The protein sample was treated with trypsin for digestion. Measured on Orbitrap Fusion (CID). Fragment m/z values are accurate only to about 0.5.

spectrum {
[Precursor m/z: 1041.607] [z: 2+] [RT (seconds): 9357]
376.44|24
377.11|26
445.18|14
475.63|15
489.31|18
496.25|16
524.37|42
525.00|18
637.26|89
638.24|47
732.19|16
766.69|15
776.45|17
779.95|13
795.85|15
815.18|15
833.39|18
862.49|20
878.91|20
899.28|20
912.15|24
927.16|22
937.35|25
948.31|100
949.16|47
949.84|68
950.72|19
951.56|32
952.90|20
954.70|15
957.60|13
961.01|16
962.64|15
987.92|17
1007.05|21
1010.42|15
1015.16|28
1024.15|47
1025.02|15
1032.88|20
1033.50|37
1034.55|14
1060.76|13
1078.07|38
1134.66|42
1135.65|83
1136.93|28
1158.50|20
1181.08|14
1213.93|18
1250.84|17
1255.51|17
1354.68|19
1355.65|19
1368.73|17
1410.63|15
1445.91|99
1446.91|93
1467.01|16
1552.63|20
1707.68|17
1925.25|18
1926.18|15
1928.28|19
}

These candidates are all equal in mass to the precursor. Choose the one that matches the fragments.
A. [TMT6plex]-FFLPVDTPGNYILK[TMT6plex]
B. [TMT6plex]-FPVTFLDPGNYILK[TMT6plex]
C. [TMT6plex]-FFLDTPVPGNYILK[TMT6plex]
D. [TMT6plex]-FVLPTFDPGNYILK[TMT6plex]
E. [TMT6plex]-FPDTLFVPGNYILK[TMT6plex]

A - [TMT6plex]-FFLPVDTPGNYILK[TMT6plex].

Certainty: very high, 99%
Matched peaks: 376.44 [y1] | 489.31 [y2] | 1033.50 [y7] | 1134.66 [y8] | 1445.91 [y11] | 779.95 [y12++] | 377.11 [b1] | 524.37 [b2] | 637.26 [b3] | 833.39 [b5] | 948.31 [b6] | 862.49 [y5-NH3] | 496.25 [a2] | 1032.88 [precursor-H2O++] | 638.24 [b3 M+1] | 949.16 [b6 M+1] | 1034.55 [y7 M+1] | 1446.91 [y11 M+1]